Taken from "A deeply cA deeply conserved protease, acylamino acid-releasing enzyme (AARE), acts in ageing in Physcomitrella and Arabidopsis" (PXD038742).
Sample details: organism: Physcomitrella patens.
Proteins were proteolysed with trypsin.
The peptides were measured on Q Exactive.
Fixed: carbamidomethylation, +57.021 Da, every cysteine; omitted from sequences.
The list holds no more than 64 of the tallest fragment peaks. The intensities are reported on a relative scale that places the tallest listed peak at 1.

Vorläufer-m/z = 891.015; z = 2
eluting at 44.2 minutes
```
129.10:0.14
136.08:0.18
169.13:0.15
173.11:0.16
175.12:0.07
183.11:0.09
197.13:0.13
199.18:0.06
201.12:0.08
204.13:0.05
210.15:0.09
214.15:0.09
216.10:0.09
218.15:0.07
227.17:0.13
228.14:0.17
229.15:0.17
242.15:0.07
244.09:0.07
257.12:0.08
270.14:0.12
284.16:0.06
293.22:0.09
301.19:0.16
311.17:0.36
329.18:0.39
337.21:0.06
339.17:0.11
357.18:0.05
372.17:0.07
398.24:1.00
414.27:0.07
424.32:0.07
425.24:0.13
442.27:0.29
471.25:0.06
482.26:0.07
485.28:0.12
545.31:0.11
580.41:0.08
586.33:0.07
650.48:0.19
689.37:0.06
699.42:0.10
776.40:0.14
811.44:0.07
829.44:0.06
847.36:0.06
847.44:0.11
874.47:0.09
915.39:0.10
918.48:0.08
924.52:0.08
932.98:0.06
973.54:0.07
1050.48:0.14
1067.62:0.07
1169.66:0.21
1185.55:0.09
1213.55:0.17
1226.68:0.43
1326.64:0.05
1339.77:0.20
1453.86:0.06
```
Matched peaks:
mz,ion
129.10,y1-H2O
169.13,int(PV-CO)
183.11,b2-H2O
197.13,int(PV)
199.18,int(II-CO)
201.12,b2
204.13,y2
214.15,int(QI-CO)
216.10,int(SQ)
227.17,int(II)
242.15,int(QI)
284.16,y3-NH3
301.19,y3
311.17,b3-H2O
329.18,b3
398.24,y4
414.27,a4
425.24,b4-NH3
442.27,b4
545.31,y5
973.54,y9
1169.66,y11
1226.68,y12
1339.77,y13
Call: ISQIIGPVLDVTFPPGK (99%)
Elemental formula: C84H137N19O23; Calculated mass: 1780.0135 Da; Explained intensity: 55%; Bond coverage: 10 of 16; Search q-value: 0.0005; Source protein: ATP synthase subunit beta, chloroplastic (atpB, P80658); Precursor neutral mass: 1780.015 Da